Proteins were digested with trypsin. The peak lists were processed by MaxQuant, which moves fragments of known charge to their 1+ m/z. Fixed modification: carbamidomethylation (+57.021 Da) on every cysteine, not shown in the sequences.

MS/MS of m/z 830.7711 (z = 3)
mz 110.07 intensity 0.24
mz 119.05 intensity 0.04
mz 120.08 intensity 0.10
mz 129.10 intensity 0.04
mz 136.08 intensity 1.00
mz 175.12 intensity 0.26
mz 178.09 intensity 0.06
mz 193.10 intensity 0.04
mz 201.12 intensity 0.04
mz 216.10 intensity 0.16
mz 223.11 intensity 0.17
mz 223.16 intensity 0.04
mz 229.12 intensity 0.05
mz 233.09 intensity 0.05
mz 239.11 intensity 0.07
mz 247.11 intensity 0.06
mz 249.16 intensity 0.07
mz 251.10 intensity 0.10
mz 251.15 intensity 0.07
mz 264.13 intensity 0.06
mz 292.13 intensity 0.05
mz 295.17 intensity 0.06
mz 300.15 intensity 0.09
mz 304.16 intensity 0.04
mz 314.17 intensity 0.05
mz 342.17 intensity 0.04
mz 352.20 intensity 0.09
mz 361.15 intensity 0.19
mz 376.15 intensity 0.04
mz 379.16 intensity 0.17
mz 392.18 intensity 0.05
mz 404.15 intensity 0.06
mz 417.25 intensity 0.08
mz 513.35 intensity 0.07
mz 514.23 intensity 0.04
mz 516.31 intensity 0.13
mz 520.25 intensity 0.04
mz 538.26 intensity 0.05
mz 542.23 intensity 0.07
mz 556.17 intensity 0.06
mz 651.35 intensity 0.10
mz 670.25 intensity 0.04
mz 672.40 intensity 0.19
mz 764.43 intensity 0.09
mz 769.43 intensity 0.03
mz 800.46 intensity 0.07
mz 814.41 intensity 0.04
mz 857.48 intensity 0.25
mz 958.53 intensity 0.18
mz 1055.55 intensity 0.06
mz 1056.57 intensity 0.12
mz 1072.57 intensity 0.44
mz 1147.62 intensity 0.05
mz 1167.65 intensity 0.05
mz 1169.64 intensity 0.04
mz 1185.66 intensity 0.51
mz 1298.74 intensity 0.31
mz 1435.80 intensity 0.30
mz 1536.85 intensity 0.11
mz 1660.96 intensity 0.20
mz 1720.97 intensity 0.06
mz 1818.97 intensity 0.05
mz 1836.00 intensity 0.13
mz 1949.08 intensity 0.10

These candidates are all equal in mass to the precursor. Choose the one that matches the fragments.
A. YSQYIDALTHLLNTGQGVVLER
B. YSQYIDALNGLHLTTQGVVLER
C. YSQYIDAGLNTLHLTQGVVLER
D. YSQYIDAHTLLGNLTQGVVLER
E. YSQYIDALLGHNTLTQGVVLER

Option: A; peptide: YSQYIDALTHLLNTGQGVVLER.

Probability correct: 99%
Assignments: 136.08 (imm Y), 1185.66 (y11), 1072.57 (y10), 1298.74 (y12), 1435.80 (y13), 175.12 (y1), 857.48 (y8), 110.07 (imm H), 361.15 (b3-H2O), 672.40 (y6), 958.53 (y9), 379.16 (b3), 223.11 (a2), 216.10 (internal SQ), 1836.00 (y17), 516.31 (y4), 1536.85 (y14), 251.10 (b2), 1949.08 (y18), 352.20 (internal LTH), 300.15 (internal IDA), 417.25 (y3), 800.46 (y7), 251.15 (internal HL), 239.11 (internal TH), 542.23 (b4), 1055.55 (y10-NH3), 1720.97 (y16), 264.13 (internal QY-CO), 1818.97 (y17-NH3), 392.18 (internal YID), 292.13 (internal QY), 229.12 (internal ID), 233.09 (b2-H2O), 1167.65 (y11-H2O), 304.16 (y2), 514.23 (a4), 223.16 (internal HL-CO), 201.12 (internal ID-CO)